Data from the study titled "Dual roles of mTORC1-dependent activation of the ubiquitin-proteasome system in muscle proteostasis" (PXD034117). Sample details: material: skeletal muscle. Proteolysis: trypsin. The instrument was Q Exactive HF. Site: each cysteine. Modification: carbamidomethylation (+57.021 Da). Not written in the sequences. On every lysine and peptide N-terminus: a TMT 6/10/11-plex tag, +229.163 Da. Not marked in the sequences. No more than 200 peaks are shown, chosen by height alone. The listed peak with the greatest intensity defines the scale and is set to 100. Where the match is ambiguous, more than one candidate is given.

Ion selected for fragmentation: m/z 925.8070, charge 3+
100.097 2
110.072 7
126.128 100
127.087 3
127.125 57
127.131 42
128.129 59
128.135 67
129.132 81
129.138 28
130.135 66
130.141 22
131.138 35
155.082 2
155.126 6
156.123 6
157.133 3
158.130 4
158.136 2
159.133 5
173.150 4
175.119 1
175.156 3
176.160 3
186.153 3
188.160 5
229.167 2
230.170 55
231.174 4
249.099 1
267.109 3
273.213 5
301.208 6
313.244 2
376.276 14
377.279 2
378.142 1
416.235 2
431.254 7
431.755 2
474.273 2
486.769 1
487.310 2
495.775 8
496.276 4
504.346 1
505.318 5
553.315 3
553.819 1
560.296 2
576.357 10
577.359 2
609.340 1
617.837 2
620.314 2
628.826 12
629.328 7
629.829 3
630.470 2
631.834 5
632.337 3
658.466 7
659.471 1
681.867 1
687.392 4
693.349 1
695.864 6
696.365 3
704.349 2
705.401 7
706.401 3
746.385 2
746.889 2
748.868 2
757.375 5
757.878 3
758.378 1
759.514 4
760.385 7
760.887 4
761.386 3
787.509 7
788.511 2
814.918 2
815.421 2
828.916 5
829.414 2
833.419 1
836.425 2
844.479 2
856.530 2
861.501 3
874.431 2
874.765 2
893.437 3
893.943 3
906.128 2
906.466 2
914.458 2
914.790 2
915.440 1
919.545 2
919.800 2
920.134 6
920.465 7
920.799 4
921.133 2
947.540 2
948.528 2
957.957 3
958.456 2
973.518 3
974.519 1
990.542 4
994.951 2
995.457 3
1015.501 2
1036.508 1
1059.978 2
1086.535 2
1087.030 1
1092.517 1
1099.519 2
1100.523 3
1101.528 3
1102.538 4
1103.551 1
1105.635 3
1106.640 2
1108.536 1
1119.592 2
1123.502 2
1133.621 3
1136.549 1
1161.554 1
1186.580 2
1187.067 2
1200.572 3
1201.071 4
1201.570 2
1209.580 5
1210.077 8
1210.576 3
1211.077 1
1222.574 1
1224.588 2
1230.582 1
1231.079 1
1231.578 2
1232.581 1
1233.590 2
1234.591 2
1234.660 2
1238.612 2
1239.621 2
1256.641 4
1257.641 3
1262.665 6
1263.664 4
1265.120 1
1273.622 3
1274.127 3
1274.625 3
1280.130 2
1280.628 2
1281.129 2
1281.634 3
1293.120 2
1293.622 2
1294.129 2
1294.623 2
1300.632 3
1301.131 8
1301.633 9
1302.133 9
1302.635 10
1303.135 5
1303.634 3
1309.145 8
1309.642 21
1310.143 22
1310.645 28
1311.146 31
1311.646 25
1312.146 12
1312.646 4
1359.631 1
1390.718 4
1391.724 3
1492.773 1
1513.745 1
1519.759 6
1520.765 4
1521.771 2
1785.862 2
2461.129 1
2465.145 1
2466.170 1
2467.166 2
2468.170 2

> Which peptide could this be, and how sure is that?
AKECWEQEHEEREAEK, confident

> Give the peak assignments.
110.072 [imm(H)]; 126.128 [tag reporter]; 127.125 [tag reporter]; 127.131 [tag reporter]; 128.129 [tag reporter]; 128.135 [tag reporter]; 129.132 [tag reporter]; 129.138 [tag reporter]; 130.135 [tag reporter]; 130.141 [tag reporter]; 131.138 [tag reporter]; 230.170 [intact tag]; 231.174 [intact tag isotope]; 249.099 [int(EH-H2O)]; 267.109 [int(EH)]; 273.213 [a1]; 301.208 [b1]; 376.276 [y1]; 377.279 [y1 isotope]; 431.254 [y5++]; 431.755 [y5++ isotope]; 474.273 [b4++]; 486.769 [y6-H2O++]; 487.310 [y2-H2O]; 495.775 [y6++]; 496.276 [y6++ isotope]; 505.318 [y2]; 560.296 [y7++]; 576.357 [y3]; 577.359 [y3 isotope]; 620.314 [y8-NH3++]; 628.826 [y8++]; 629.328 [y8++ isotope]; 629.829 [y8++ 2nd isotope]; 630.470 [a2]; 631.834 [b6++]; 632.337 [b6++ isotope]; 658.466 [b2]; 659.471 [b2 isotope]; 687.392 [y4-H2O]; 693.349 [y9++]; 695.864 [b7++]; 696.365 [b7++ isotope]; 705.401 [y4]; 706.401 [y4 isotope]; 748.868 [y10-NH3++]; 757.375 [y10++]; 757.878 [y10++ isotope]; 758.378 [y10++ 2nd isotope]; 759.514 [a3]; 760.385 [b8++]; 760.887 [b8++ isotope]; 761.386 [b8++ 2nd isotope]; 787.509 [b3]; 788.511 [b3 isotope]; 828.916 [b9++]; 829.414 [b9++ isotope]; 833.419 [int(KECW)]; 844.479 [y5-NH3]; 861.501 [y5]; 893.437 [b10++]; 893.943 [b10++ isotope]; 919.545 [a4]; 919.800 [parent-H2O+++]; 920.134 [parent-NH3+++]; 920.465 [parent-NH3+++ isotope]; 920.799 [parent-NH3+++ 2nd isotope]; 921.133 [parent-NH3+++ 3rd isotope]; 947.540 [b4]; 957.957 [b11++]; 958.456 [b11++ isotope]; 973.518 [y6-NH3]; 974.519 [y6-NH3 isotope]; 990.542 [y6]; 994.951 [y13++]; 995.457 [y13++ isotope]; 1100.523 [b13++]; 1119.592 [y7]; 1133.621 [b5]; 1200.572 [b15++]; 1201.071 [b15++ isotope]; 1201.570 [b15++ 2nd isotope]; 1234.660 [a6]; 1239.621 [y8-NH3]; 1256.641 [y8]; 1257.641 [y8 isotope]; 1262.665 [b6]; 1263.664 [b6 isotope]; 1390.718 [b7]; 1391.724 [b7 isotope]; 1513.745 [y10]; 1519.759 [b8]; 1520.765 [b8 isotope]; 1521.771 [b8 2nd isotope]; 1785.862 [b10]

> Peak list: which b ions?
b1, b2, b3, b4, b5, b6, b7, b8, b9, b10, b11, b13 and b15.

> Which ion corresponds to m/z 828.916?
m/z 828.916 corresponds to b9++, i.e. the first 9 residues (AKECWEQEH), charge 2+.

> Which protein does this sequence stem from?
Troponin I, slow skeletal muscle (Tnni1, Q9WUZ5), residues 26 to 41.